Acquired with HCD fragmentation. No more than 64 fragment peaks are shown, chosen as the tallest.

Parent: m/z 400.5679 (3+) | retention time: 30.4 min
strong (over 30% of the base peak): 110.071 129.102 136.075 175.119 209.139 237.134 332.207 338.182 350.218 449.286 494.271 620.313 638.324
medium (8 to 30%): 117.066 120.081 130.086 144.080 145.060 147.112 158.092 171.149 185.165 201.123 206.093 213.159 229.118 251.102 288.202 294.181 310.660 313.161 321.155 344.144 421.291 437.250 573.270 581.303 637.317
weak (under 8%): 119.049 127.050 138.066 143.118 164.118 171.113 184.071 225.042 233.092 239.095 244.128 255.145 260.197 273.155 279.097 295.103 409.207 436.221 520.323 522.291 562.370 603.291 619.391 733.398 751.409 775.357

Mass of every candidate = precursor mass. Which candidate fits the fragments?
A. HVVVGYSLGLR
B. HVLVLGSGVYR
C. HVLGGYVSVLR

Choice B (HVLVLGSGVYR). The matched b and y ions number 3 for A, 12 for B and 4 for C.

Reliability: 0.99
Fragment ions:
- 449.286: b4+
- 136.075: imm(Y)
- 350.218: b3+
- 638.324: y6+
- 237.134: b2+
- 332.207: b3-H2O+
- 494.271: y4+
- 110.071: imm(H)
- 338.182: y2+
- 175.119: y1+
- 209.139: a2+
- 620.313: y6-H2O+
- 581.303: y5+
- 321.155: y2-NH3+
- 437.250: y3+
- 421.291: a4+
- 310.660: y6-H2O++
- 185.165: internal VL-CO
- 145.060: internal GS
- 117.066: internal GS-CO
- 213.159: internal VL
- 158.092: y1-NH3+
- 733.398: y7-H2O+
- 143.118: internal LG-CO
- 619.391: b6+
- 244.128: internal SGV
- 127.050: internal GS-H2O
- 171.113: internal LG
- 751.409: y7+
- 562.370: b5+